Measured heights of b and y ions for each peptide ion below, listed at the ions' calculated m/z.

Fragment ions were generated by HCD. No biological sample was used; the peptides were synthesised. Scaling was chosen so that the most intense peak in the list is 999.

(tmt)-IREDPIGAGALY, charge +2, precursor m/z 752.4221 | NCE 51
BEGIN PEAKS
[182.081, 434] <y(1)>
[295.165, 87] <y(2)>
[343.254, 999] <b(1)>
[477.285, 174] <b(6)^2>
[499.355, 478] <b(2)>
[505.795, 652] <b(7)^2>
[541.314, 174] <b(8)^2>
[569.825, 43] <b(9)^2>
[628.398, 478] <b(3)>
[840.478, 130] <b(5)>
[953.562, 87] <b(6)>
[1010.583, 174] <b(7)>
[1081.620, 43] <b(8)>
[1138.642, 87] <b(9)>
END PEAKS

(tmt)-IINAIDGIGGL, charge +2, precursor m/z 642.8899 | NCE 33
BEGIN PEAKS
[132.102, 260] <y(1)>
[189.123, 150] <y(2)>
[246.145, 210] <y(3)>
[343.254, 90] <b(1)>
[359.229, 30] <y(4)>
[416.250, 20] <y(5)>
[456.338, 90] <b(2)>
[531.277, 30] <y(6)>
[570.381, 180] <b(3)>
[641.418, 839] <b(4)>
[754.502, 290] <b(5)>
[869.529, 260] <b(6)>
[926.551, 999] <b(7)>
[1039.635, 140] <b(8)>
[1096.656, 50] <b(9)>
[1153.678, 30] <b(10)>
END PEAKS

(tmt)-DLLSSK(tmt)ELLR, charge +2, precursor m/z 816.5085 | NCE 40
BEGIN PEAKS
[175.119, 839] <y(1)>
[288.203, 120] <y(2)>
[345.197, 999] <b(1)>
[401.287, 260] <y(3)>
[458.281, 430] <b(2)>
[530.330, 80] <y(4)>
[551.847, 50] <b(6)^2>
[571.365, 260] <b(3)>
[616.369, 260] <b(7)^2>
[644.414, 410] <y(9)^2>
[658.397, 150] <b(4)>
[672.911, 230] <b(8)^2>
[729.453, 110] <b(9)^2>
[974.620, 150] <y(6)>
[1061.652, 260] <y(7)>
[1174.736, 190] <y(8)>
[1231.730, 140] <b(7)>
[1287.820, 420] <y(9)>
[1344.814, 60] <b(8)>
[1457.898, 240] <b(9)>
END PEAKS

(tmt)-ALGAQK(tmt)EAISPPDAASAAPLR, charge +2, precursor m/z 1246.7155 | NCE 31
BEGIN PEAKS
[175.119, 100] <y(1)>
[301.207, 70] <b(1)>
[385.256, 150] <y(3)>
[414.291, 100] <b(2)>
[456.293, 50] <y(4)>
[471.313, 30] <b(3)>
[527.330, 50] <y(5)>
[542.350, 70] <b(4)>
[614.362, 50] <y(6)>
[670.409, 80] <b(5)>
[685.399, 40] <y(7)>
[756.436, 999] <y(8)>
[912.015, 80] <y(16)^2>
[968.516, 40] <y(10)>
[976.044, 80] <y(17)^2>
[1011.563, 80] <y(18)^2>
[1027.666, 170] <b(6)>
[1040.073, 140] <y(19)^2>
[1054.591, 130] <b(18)^2>
[1065.569, 689] <y(11)>
[1096.615, 170] <y(20)^2>
[1152.601, 509] <y(12)>
[1156.709, 240] <b(7)>
[1227.746, 200] <b(8)>
[1265.685, 140] <y(13)>
[1336.722, 230] <y(14)>
[1340.830, 420] <b(9)>
[1427.862, 420] <b(10)>
[1465.765, 80] <y(15)>
[1736.995, 250] <b(13)>
END PEAKS

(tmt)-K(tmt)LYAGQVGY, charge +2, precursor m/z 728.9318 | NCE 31
BEGIN PEAKS
[182.081, 30] <y(1)>
[239.103, 40] <y(2)>
[338.171, 20] <y(3)>
[467.810, 70] <b(4)^2>
[496.321, 90] <b(5)^2>
[560.350, 999] <b(6)^2>
[587.428, 30] <b(1)>
[609.884, 480] <b(7)^2>
[638.395, 270] <b(8)^2>
[700.512, 30] <b(2)>
[863.576, 30] <b(3)>
[934.613, 30] <b(4)>
[991.634, 40] <b(5)>
[1119.693, 70] <b(6)>
END PEAKS

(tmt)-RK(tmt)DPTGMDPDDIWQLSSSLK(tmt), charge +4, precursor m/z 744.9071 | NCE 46
BEGIN PEAKS
[286.857, 20] <b(3)^3>
[372.268, 30] <b(2)^2>
[376.276, 480] <y(1)>
[429.782, 679] <b(3)^2>
[453.920, 130] <b(8)^3>
[489.360, 190] <y(2)>
[524.613, 30] <b(10)^3>
[528.832, 20] <b(5)^2>
[557.343, 30] <b(6)^2>
[562.956, 90] <b(11)^3>
[576.392, 180] <y(3)>
[622.863, 50] <b(7)^2>
[663.424, 170] <y(4)>
[680.376, 999] <b(8)^2>
[728.903, 20] <b(9)^2>
[750.456, 260] <y(5)>
[786.416, 130] <b(10)^2>
[843.930, 679] <b(11)^2>
[858.556, 240] <b(3)>
[863.540, 80] <y(6)>
[900.472, 50] <b(12)^2>
[991.599, 10] <y(7)>
[993.511, 10] <b(13)^2>
[1359.745, 40] <b(8)>
END PEAKS

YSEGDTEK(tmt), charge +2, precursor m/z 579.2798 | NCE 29
BEGIN PEAKS
[251.103, 330] <b(2)>
[376.276, 729] <y(1)>
[380.145, 50] <b(3)>
[437.167, 30] <b(4)>
[454.232, 210] <y(6)^2>
[497.748, 160] <y(7)^2>
[505.318, 559] <y(2)>
[552.194, 120] <b(5)>
[606.366, 779] <y(3)>
[721.393, 300] <y(4)>
[778.414, 999] <y(5)>
[907.457, 450] <y(6)>
[994.489, 210] <y(7)>
END PEAKS